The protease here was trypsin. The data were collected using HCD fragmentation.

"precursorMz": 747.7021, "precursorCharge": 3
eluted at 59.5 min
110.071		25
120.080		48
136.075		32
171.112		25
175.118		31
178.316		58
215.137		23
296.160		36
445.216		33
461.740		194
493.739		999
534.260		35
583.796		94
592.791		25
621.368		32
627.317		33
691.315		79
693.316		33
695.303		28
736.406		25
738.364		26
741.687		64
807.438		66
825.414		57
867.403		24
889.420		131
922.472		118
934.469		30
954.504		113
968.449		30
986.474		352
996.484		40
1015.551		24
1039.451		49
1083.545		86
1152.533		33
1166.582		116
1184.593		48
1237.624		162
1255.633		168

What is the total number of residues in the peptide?
21 amino acid residues.

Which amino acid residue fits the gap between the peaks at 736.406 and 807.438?
Taking the difference yields 71.032, in agreement with alanine (A), residue mass 71.037.

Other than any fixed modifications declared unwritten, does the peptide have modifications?
Yes. Present: oxidation on M20.

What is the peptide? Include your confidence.
AVTVHLDAFETAPPTPSNAM(ox)R - high, 99%

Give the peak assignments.
110.07 = immonium H; 120.08 = immonium F; 171.11 = b2; 175.12 = y1; 296.16 = PPT internal; 445.22 = y8^2; 461.74 = y9-CH4SO^2; 493.74 = y9^2; 583.80 = b11-H2O^2; 592.79 = b11^2; 621.37 = b6; 627.32 = y6-CH4SO; 691.32 = y6; 736.41 = b7; 741.69 = prec-H2O^3; 807.44 = b8; 867.40 = y16^2; 889.42 = y8; 922.47 = y9-CH4SO; 954.50 = b9; 968.45 = y9-H2O; 986.47 = y9; 1083.55 = b10; 1166.58 = b11-H2O; 1184.59 = b11; 1237.62 = b12-H2O; 1255.63 = b12

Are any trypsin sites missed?
Missed cleavages: none.